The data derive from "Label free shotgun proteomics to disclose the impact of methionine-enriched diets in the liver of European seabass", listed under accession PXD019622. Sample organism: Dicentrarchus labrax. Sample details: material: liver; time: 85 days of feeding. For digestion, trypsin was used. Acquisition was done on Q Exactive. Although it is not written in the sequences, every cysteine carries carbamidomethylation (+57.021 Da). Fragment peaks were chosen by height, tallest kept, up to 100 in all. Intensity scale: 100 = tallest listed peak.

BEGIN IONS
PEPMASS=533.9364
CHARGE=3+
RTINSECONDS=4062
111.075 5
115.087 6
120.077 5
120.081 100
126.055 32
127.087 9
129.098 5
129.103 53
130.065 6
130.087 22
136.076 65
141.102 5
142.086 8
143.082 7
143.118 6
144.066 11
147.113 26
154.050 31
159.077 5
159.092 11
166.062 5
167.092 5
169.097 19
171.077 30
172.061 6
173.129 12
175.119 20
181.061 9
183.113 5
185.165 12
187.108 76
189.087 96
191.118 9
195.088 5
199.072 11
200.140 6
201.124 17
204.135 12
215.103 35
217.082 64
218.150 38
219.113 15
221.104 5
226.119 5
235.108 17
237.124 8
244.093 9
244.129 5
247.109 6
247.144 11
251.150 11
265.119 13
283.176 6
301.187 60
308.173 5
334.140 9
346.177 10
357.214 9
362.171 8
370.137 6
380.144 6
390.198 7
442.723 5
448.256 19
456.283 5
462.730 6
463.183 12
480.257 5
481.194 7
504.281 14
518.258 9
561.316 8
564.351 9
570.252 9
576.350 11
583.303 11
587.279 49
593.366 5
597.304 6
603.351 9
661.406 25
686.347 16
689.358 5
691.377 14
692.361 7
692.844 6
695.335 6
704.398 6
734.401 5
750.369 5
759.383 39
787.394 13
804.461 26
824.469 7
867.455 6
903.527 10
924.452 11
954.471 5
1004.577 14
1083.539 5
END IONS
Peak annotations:
m/z 147.113: y1
m/z 204.135: y2
m/z 301.187: y3
m/z 448.256: y4
m/z 576.350: y5
m/z 691.377: y6
m/z 804.461: y7
m/z 903.527: y8
m/z 1004.577: y9
m/z 692.361: y12(2+)
m/z 217.082: b2
m/z 129.103: y1-H2O
m/z 130.087: y1-NH3
m/z 187.108: y2-NH3
m/z 283.176: y3-H2O
m/z 199.072: b2-H2O
m/z 189.087: a2
m/z 173.129: internal TV-CO
m/z 183.113: internal TV-H2O
m/z 201.124: internal TV
m/z 237.124: internal YT-CO
m/z 244.129: internal DK
m/z 247.109: internal YT-H2O
m/z 265.119: internal YT
m/z 357.214: internal LDK
m/z 380.144: internal SEY
m/z 456.283: internal VLDK
m/z 481.194: internal SEYT
m/z 504.281: internal LDKF
m/z 120.081: Imm-F
m/z 136.076: Imm-Y
Hits:
1. SESEYTVLDKFPGK | 0.99
PTMs: none
Chemical formula: C72H110N16O25
Monoisotopic mass: 1598.7828 Da
Error: +2.9 ppm
Bonds covered: 10 of 13
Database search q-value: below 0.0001
Measured neutral mass: 1598.787 Da
Order taken from the database: S1-E2, S3-Y5